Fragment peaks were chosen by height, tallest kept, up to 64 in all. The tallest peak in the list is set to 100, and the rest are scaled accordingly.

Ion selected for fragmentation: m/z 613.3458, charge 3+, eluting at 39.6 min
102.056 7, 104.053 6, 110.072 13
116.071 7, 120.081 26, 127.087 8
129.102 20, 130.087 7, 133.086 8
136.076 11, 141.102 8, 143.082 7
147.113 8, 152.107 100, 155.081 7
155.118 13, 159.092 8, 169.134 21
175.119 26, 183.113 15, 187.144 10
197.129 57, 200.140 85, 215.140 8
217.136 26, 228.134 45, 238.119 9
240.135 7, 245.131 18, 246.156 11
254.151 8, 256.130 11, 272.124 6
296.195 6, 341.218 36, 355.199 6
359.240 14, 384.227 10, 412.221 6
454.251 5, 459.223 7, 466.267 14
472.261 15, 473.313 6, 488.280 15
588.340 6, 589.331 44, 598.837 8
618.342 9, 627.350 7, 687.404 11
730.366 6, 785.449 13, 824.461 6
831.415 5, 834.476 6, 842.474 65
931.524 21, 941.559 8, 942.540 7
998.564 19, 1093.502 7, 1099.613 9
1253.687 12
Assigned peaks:
y1	175.119
y2	246.156
y3	359.240
y4	488.280
y5	589.331
y6	785.449
y7	842.474
y9	998.564
y10	1099.613
y11²⁺	598.837
y12	1253.687
y12²⁺	627.350
b2	228.134
b3	341.218
b4	472.261
y6-H2O²⁺	384.227
y7-H2O	824.461
y12-H2O²⁺	618.342
b4-H2O	454.251
a2	200.140
int GP-CO	127.087
int GP	155.081
int LM-CO	217.136
int GPT-H2O	238.119
int LM	245.131
int GK(+68.03)	254.151
int GPT	256.130
int GK(+68.03)T	355.199
int PTGVG	412.221
imm. E	102.056
imm. M	104.053
Best hit: NILMIGPTGVGK(+68.03)TEIAR - secure
Modified residues: crotonylation on K12 | Mass error: +1.3 ppm | Share of listed intensity explained: 55% | Bond coverage: 14 of 16 | Protein: ATP-dependent protease ATPase subunit HslU (hslU, P0A6H6) | Protein positions: 52-68 | Protein's organism: Escherichia coli | Precursor neutral mass: 1837.016 Da | Order not shown by the fragments: N1-I2, G9-V10

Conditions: Biological source: Escherichia coli. Experimental condition: material: whole-cell protein; genotype: wild type; extract: crotonyl-lysine peptide enrichment. Cleavage enzyme: trypsin. Peptides were fragmented with HCD and the spectra were recorded on Q Exactive.